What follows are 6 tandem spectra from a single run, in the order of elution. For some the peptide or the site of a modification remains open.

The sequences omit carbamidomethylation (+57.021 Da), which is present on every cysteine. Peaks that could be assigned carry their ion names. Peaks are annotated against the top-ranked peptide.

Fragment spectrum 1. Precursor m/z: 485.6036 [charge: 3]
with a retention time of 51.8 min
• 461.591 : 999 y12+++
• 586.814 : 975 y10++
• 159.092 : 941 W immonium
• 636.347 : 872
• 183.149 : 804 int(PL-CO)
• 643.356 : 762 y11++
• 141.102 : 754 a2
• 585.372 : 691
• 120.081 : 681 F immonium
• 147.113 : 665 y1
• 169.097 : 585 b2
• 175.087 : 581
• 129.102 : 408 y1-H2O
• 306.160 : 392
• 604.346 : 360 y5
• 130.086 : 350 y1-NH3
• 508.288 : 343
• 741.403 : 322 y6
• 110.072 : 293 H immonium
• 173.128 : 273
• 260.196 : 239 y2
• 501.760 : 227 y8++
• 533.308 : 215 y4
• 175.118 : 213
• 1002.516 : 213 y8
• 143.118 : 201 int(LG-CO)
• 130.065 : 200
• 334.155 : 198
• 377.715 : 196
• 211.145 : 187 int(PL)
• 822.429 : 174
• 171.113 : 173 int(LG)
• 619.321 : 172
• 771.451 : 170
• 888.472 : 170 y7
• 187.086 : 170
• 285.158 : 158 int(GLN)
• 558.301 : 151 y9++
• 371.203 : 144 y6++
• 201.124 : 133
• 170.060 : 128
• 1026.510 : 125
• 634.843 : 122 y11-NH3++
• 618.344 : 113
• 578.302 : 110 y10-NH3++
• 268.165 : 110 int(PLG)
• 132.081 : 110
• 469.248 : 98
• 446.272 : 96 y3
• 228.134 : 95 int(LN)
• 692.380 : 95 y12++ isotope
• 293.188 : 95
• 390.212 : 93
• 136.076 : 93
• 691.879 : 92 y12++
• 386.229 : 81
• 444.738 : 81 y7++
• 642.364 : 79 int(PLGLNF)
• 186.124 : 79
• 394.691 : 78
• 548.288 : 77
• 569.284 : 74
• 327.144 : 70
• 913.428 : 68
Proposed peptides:
- APLGLNFHASWLK with an M+1 precursor	99%

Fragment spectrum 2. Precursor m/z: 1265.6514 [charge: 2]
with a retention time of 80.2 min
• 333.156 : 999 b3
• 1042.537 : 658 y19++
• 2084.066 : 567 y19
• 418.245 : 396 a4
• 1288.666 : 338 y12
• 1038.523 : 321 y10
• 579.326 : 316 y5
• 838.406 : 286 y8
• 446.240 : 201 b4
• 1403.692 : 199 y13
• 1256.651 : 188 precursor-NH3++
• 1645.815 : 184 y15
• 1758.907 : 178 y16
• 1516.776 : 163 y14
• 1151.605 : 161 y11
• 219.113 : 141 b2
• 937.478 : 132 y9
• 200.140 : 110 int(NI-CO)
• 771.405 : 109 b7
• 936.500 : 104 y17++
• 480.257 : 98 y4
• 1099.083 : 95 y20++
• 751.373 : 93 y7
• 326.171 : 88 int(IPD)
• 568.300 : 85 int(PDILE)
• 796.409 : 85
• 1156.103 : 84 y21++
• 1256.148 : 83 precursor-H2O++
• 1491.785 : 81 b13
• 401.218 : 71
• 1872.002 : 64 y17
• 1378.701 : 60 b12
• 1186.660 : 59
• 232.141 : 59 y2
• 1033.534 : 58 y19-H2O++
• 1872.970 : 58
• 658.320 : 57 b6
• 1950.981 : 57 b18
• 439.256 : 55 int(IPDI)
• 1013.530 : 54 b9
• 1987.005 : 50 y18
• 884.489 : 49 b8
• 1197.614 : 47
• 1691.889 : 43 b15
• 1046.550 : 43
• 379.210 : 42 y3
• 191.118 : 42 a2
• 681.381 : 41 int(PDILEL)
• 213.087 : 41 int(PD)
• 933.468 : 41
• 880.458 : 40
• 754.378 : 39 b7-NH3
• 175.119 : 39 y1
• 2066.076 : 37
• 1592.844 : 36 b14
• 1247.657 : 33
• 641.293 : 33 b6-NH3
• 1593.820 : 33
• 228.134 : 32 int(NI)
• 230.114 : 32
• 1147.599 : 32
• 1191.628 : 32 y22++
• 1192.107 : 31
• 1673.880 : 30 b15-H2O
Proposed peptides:
- FANIPDILELDHLTVSGDVTFGR with an M+1 precursor	99%

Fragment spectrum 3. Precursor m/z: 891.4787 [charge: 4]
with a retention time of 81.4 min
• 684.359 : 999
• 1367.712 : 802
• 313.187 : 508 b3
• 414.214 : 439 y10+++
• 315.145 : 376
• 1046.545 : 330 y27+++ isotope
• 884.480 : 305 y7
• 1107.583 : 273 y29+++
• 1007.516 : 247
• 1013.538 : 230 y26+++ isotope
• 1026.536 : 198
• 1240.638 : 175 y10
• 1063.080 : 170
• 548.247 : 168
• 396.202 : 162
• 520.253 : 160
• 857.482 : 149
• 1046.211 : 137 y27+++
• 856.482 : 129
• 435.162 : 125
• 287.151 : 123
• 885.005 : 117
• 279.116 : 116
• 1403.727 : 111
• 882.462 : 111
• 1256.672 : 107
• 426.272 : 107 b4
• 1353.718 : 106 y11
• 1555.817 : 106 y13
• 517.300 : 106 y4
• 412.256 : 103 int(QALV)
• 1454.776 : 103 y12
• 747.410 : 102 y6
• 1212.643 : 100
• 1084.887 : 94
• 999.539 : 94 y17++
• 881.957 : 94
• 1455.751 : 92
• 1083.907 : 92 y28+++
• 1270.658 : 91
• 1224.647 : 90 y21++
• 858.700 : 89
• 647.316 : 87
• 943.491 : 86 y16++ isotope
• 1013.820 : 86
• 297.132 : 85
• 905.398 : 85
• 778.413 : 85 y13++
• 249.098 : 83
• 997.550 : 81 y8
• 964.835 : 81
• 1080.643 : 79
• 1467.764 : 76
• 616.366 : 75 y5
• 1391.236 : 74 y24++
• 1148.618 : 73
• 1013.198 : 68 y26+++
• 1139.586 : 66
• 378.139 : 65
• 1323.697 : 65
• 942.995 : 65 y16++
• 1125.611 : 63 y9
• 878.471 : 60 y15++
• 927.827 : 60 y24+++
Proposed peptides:
- IQALVQQGYLHEAILESLTTLDQLHMVEQIK with an M+1 precursor	65%
- IQALVQQ[Deamidated]GYLHEAILESLTTLDQLHMVEQIK	25%
- IQALVQ[Deamidated]QGYLHEAILESLTTLDQLHMVEQIK	5%

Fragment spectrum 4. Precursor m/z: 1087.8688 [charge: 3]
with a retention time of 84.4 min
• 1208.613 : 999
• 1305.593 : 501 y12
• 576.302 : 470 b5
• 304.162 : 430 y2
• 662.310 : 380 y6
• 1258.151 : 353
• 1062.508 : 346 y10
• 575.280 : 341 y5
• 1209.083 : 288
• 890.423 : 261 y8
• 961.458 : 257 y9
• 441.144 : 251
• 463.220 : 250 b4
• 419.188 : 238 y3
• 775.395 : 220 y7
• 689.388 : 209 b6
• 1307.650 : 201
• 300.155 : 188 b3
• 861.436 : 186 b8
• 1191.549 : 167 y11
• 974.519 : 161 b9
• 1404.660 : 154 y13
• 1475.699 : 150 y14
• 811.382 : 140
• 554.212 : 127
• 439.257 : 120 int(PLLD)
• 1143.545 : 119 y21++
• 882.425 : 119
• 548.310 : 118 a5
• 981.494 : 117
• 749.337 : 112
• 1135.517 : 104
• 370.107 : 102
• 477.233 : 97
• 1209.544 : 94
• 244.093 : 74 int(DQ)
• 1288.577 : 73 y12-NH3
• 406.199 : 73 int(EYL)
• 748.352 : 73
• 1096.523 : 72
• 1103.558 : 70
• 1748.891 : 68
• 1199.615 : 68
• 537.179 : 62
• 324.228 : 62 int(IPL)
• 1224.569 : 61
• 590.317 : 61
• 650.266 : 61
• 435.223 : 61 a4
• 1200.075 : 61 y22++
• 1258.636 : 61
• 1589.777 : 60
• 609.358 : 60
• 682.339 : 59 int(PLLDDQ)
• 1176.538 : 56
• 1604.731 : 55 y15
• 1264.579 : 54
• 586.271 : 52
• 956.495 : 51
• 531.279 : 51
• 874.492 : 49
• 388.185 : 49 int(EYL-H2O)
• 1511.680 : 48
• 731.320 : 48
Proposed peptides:
- AVEYLIN[Deamidated]GIPLLDDQEAVNETADLSGVDER with an M+2 precursor	90%

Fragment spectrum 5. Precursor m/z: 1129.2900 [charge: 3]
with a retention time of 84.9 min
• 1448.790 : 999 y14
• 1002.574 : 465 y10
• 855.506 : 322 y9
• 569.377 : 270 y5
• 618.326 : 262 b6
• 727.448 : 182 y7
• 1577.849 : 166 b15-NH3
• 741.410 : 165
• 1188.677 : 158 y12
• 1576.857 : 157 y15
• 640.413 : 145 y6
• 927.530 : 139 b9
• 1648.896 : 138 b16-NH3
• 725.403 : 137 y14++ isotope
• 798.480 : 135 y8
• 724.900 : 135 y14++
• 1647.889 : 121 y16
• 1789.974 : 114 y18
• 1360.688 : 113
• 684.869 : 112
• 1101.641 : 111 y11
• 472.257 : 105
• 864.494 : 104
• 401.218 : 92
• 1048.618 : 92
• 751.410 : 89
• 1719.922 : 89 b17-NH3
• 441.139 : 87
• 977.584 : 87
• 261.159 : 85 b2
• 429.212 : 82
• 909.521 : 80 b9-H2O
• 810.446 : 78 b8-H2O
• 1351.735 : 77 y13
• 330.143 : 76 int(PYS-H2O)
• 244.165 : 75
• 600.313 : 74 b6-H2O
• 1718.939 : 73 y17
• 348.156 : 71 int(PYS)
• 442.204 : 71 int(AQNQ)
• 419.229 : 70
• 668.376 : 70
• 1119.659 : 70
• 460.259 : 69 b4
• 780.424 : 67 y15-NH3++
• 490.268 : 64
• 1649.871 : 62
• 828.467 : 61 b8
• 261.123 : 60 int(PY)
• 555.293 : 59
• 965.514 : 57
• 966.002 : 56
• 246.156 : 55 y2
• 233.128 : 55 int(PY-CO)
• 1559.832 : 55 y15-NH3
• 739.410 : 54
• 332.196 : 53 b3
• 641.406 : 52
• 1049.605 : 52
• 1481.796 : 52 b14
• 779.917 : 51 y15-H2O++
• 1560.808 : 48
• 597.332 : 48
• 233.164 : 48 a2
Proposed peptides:
- FLAQSAPLVAQNQLIAAAQPYSVFGASAPLLAR with an M+2 precursor	99%

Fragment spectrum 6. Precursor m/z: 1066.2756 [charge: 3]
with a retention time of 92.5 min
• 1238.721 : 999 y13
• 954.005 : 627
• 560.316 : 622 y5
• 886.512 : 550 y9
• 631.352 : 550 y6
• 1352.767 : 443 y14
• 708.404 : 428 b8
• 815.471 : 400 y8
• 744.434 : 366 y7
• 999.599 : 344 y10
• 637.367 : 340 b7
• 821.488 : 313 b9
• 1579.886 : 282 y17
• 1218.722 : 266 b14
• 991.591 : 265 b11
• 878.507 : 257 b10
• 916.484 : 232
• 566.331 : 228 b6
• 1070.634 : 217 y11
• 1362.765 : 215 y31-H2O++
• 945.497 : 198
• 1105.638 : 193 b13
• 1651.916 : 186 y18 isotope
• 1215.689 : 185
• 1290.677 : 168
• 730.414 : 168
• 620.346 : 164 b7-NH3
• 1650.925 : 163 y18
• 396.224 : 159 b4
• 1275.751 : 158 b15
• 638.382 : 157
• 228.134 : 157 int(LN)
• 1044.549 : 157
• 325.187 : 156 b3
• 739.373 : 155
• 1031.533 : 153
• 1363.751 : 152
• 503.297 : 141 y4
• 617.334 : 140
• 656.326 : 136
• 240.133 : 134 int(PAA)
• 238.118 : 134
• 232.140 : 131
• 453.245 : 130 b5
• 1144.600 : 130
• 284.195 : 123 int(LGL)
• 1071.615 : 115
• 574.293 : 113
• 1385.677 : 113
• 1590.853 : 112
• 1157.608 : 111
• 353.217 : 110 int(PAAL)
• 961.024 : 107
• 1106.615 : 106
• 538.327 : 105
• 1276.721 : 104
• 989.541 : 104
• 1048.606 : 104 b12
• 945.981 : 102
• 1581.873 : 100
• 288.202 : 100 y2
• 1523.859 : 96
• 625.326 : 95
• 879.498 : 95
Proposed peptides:
- NPLAGLAALGLGGLGPTAAGGLNPAALAALAGSQLR with an M+2 precursor	98%

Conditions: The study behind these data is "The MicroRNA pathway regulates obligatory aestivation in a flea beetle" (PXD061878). The sample material stems from Psylliodes chrysocephalus. The sample: material: whole body, adult females (pool of 4). Cleavage enzyme: trypsin. The instrument in this experiment was Q Exactive; ions were fragmented by HCD.